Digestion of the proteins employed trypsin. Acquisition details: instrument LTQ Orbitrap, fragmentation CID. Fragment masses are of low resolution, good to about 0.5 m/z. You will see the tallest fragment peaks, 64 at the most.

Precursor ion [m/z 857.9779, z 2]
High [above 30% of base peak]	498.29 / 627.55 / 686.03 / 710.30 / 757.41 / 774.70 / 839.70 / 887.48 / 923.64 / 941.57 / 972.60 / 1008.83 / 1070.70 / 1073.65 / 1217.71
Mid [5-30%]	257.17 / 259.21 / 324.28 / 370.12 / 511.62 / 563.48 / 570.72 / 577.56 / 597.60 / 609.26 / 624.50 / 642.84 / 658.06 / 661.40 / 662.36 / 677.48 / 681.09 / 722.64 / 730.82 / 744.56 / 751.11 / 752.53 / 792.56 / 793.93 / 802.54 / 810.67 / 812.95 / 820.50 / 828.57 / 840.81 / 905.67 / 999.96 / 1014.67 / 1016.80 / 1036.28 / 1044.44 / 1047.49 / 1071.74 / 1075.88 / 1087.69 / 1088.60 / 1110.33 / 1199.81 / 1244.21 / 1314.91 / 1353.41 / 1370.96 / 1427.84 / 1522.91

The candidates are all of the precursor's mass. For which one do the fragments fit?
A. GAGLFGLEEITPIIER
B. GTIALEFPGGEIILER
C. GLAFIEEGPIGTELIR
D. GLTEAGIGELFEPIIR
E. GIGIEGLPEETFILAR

D
A count of matched b and y ions gives 3 for A, 1 for B, 2 for C, 15 for D and 2 for E.

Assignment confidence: very high
Ion assignments: y4 498.29, b7-H2O 624.50, y5 627.55, y12 2+ 658.06, y13 2+ 722.64, y6 774.70, b9-H2O 810.67, b9 828.57, y7 887.48, b10-H2O 923.64, b10 941.57, y8 1016.80, b11-H2O 1070.70, b11-H2O isotope 1071.74, y9 1073.65, b11 1088.60, b12-H2O 1199.81, b12 1217.71, y12 or b13 1314.91, b14 1427.84, b15-H2O 1522.91